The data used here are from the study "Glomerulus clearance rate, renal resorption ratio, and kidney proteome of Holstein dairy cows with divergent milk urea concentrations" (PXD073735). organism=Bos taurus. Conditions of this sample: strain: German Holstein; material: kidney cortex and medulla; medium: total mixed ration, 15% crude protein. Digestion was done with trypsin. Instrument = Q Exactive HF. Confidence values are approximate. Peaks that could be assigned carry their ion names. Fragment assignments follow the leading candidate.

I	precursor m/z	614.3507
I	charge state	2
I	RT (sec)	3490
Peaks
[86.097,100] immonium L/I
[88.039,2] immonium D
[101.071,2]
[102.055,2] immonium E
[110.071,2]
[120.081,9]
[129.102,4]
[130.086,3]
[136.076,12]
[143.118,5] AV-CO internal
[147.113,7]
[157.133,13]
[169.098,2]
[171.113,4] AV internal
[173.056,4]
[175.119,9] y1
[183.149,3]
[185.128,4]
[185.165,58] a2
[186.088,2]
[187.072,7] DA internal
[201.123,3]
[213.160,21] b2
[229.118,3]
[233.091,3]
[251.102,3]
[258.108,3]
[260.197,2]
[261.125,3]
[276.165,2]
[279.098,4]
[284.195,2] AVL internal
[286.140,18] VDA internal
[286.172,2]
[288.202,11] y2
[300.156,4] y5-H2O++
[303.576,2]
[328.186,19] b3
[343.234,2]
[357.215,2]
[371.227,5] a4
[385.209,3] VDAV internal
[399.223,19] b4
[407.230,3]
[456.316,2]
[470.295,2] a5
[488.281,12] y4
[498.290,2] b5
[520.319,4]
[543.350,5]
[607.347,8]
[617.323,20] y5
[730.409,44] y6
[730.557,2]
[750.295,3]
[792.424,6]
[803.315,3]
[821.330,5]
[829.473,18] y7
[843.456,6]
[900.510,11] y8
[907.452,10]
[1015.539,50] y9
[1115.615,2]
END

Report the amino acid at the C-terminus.
Arginine (R)

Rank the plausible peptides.
LVDAVLEAEIR
Chance of being right: 0.99
Other candidates: -
Another precursor seems to contribute: YDIGDGEAIDGQSLM[Oxidation]IK (3+), giving 147.113 y1, 260.197 y2, 279.098 b2, 407.230 y3, 520.319 y4, 607.347 y5, 750.295 b7, 792.424 y7, 821.330 b8, 907.452 y8